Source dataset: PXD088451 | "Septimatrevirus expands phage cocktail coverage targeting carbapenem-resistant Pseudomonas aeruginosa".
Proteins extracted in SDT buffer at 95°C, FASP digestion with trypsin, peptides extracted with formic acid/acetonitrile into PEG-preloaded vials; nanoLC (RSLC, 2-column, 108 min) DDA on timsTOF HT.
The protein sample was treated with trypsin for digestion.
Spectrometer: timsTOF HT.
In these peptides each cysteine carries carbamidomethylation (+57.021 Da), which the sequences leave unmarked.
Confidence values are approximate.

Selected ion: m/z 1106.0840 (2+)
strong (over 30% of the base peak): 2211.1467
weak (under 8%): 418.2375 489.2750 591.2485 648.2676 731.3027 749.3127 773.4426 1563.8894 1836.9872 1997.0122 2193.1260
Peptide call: ITCTN[-17.0265]GTPIDGVLINAVASVGR
Assignment confidence: 0.35
Labelled peaks: [(418.2375, "y4"), (489.2750, "y5 +A"), (1836.9872, "y19"), (1997.0122, "y20 +C"), (731.3027, "b7"), (1563.8894, "y16-H2O"), (2211.1467, "prec")]